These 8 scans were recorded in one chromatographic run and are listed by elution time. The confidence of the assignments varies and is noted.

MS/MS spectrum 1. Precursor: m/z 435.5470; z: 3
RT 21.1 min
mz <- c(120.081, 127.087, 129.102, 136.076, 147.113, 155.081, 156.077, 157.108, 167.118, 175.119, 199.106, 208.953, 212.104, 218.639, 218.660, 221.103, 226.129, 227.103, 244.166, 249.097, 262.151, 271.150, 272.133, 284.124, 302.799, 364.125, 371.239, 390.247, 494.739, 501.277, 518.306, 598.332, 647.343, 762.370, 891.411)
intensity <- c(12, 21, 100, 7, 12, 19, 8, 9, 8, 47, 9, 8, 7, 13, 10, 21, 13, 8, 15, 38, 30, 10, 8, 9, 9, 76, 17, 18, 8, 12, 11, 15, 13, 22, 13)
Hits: {"KMGPEDEQKSR": "99%"}
PTMs: none | Observed mass: 1303.619 Da | Order not fixed by the main ion series: K1-G3
Ions assigned: [(175.119, "y_1 +R"), (262.151, "y_2 +S"), (390.247, "y_3 +K"), (518.306, "y_4 +Q"), (647.343, "y_5 +E"), (762.370, "y_6 +D"), (891.411, "y_7 +E"), (494.739, "y_8^2 +P"), (272.133, "b_5^2"), (157.108, "y_1-H2O"), (501.277, "y_4-NH3"), (284.124, "int(GPE)")]

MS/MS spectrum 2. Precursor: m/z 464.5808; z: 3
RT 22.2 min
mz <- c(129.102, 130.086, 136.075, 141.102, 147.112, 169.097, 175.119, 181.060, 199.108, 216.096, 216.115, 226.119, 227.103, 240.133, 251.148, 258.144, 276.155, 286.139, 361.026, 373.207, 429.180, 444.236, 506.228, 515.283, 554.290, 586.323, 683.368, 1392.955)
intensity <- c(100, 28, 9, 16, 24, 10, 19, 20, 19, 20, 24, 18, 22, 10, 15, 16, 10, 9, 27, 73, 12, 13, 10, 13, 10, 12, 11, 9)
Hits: {"SQLHKDPAAAPEK": "99%"}
PTMs: none | Observed mass: 1390.721 Da | Order not fixed by the main ion series: S1-Q2, L3-D6
Ions assigned: [(147.112, "y_1 +K"), (276.155, "y_2 +E"), (373.207, "y_3 +P"), (515.283, "y_5 +AA"), (258.144, "y_5^2"), (586.323, "y_6 +A"), (683.368, "y_7 +P"), (216.096, "b_2 +SQ"), (129.102, "y_1-H2O"), (130.086, "y_1-NH3"), (240.133, "int(PAA)")]

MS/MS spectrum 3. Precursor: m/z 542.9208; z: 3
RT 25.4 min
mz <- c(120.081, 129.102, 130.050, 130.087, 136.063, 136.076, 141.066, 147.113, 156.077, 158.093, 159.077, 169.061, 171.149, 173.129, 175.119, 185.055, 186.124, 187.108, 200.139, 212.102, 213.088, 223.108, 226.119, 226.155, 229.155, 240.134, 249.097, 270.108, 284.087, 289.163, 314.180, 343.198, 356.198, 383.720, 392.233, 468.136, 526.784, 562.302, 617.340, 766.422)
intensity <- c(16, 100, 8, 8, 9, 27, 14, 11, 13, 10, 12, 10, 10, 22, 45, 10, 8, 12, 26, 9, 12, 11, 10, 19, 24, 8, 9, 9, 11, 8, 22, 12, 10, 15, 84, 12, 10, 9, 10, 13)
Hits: {"EGDDSAGPDPQRLNR": "90%"}
PTMs: none | Observed mass: 1625.741 Da | Order not fixed by the main ion series: E1-S5, G7-D9, P10-L13
Ions assigned: [(175.119, "y_1 +R"), (289.163, "y_2 +N"), (392.233, "y_6^2"), (526.784, "y_9^2 +GPD"), (562.302, "y_10^2 +A"), (158.093, "y_1-NH3"), (383.720, "y_6-NH3^2"), (169.061, "b_2-H2O"), (284.087, "b_3-H2O"), (159.077, "a_2"), (226.119, "int(AGP)"), (270.108, "int(GPD)")]

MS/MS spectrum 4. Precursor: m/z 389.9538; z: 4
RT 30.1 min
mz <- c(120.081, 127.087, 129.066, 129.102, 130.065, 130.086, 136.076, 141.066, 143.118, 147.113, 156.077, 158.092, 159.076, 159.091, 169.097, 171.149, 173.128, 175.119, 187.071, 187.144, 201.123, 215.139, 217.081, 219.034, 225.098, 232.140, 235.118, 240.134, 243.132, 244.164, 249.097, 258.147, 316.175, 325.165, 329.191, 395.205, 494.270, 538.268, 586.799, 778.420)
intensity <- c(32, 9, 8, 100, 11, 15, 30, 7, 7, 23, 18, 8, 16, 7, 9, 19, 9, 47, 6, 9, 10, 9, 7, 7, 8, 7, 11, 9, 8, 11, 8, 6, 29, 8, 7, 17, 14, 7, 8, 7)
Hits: {"VVDAPSNKDWRGGR": "90%"}
PTMs: none | Observed mass: 1555.786 Da | Order not fixed by the main ion series: V1-A4, S6-D9, W10-G12
Ions assigned: [(175.119, "y_1 +R"), (232.140, "y_2 +G"), (316.175, "y_5^2 +WRG"), (538.268, "y_9^2"), (586.799, "y_10^2 +P"), (158.092, "y_1-NH3"), (171.149, "a_2"), (159.091, "imm(W)")]

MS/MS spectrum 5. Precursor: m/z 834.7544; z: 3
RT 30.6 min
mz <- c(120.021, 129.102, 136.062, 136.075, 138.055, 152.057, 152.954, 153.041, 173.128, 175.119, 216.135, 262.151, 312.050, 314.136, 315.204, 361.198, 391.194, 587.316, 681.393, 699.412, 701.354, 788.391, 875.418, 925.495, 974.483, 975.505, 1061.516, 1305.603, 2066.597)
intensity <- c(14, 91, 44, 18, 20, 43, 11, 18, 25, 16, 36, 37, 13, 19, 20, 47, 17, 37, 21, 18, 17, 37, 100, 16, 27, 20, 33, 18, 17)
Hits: {"SKVQKQPESSVDQSVSSNPVESR": "99%"}
PTMs: none | Observed mass: 2501.241 Da | Order not fixed by the main ion series: S1-K2, Q4-Q6, P7-E8, S9-Q13, P19-V20
Ions assigned: [(175.119, "y_1 +R"), (262.151, "y_2 +S"), (391.194, "y_3 +E"), (587.316, "y_5 +PV"), (701.354, "y_6 +N"), (788.391, "y_7 +S"), (875.418, "y_8 +S"), (974.483, "y_9 +V"), (1061.516, "y_10 +S"), (216.135, "b_2 +SK"), (315.204, "b_3 +V"), (699.412, "b_6 +QKQ"), (925.495, "b_8 +PE"), (681.393, "b_6-H2O"), (314.136, "int(PES)")]

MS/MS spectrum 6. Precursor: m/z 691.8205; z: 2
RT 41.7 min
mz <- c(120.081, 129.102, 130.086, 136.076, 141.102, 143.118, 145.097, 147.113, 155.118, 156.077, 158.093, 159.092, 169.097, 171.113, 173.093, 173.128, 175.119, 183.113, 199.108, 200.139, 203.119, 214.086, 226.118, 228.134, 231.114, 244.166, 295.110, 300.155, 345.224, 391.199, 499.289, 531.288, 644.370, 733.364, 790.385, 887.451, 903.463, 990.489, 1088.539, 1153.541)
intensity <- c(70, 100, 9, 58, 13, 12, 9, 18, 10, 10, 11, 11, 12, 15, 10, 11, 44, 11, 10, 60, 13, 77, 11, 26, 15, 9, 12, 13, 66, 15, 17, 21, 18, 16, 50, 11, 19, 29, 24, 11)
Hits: {"FM(ox)NSNEIADGIR": "99%"}
PTMs: oxidation on M2 | Observed mass: 1381.626 Da | Order not fixed by the main ion series: F1-M2, N3-S4, N5-E6, A8-D9, G10-I11
Ions assigned: [(175.119, "y_1 +R"), (345.224, "y_3 +GI"), (531.288, "y_5 +AD"), (644.370, "y_6 +I"), (887.451, "y_8 +NE"), (1088.539, "y_10 +NS"), (295.110, "b_2 +FM(ox)"), (158.093, "y_1-NH3"), (231.114, "b_2-CH4SO"), (300.155, "int(IAD)"), (120.081, "imm(F)")]
Apparently also in the isolation window: NLYSIGGSAAAGSGR (2+), giving b_2 228.134, b_3 391.199, y_10 790.385, y_11 903.463, y_12 990.489

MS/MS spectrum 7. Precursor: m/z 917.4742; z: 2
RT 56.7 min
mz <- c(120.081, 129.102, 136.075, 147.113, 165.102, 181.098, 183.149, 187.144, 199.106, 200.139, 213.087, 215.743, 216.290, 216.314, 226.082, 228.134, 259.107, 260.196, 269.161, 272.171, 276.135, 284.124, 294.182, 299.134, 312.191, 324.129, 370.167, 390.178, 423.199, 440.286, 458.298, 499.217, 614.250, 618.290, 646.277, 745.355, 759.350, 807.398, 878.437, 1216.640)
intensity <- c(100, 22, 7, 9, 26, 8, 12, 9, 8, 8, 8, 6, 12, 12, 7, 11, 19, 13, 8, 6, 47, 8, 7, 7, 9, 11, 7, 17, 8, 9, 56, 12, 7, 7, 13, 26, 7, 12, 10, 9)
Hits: {"FQNLDPSNAEFIPTIK": "90%"}
PTMs: none | Observed mass: 1832.934 Da | Order not fixed by the main ion series: F1-Q2, L4-D5, P6-I12, P13-T14
Ions assigned: [(147.113, "y_1 +K"), (260.196, "y_2 +I"), (458.298, "y_4 +PT"), (1216.640, "y_11"), (276.135, "b_2 +FQ"), (390.178, "b_3 +N"), (618.290, "b_5 +LD"), (129.102, "y_1-H2O"), (440.286, "y_4-H2O"), (259.107, "b_2-NH3"), (181.098, "int(PT-H2O)"), (199.106, "int(PT)"), (200.139, "int(NL-CO)"), (213.087, "int(DP)"), (228.134, "int(NL)"), (294.182, "int(IPT-H2O)"), (299.134, "int(PSN)"), (312.191, "int(IPT)"), (499.217, "int(PSNAE)"), (120.081, "imm(F)")]

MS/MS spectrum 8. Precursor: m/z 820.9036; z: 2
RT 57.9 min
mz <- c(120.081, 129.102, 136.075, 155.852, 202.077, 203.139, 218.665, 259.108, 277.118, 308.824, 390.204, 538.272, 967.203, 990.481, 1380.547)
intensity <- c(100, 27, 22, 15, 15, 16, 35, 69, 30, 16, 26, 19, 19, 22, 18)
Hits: {"(ac)-SFLFGGPPKM(ox)SSAEK": "60%"}
Observed mass: 1639.793 Da
Ions assigned: [(990.481, "y_9"), (277.118, "b_2 +(ac)-SF"), (390.204, "b_3 +L"), (129.102, "y_1-H2O"), (259.108, "b_2-H2O"), (120.081, "imm(F)")]

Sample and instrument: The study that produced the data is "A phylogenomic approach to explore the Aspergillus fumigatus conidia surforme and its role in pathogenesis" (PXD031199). Trypsin shaving of the conidial surface of four Aspergillus species (A. fumigatus, A. fischeri, A. oerlinghausenensis, A. lentulus) in resting and swollen (4 h germinated) conidia. The aim is to find surface proteins unique to A. fumigatus. Three biological replicates per species. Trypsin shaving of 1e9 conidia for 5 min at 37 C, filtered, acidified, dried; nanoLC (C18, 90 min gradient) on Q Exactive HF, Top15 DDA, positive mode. Recorded for this sample: material: conidial surface peptides (trypsin shaving); medium: potato dextrose agar. Digestion: trypsin. Recorded on Q Exactive HF.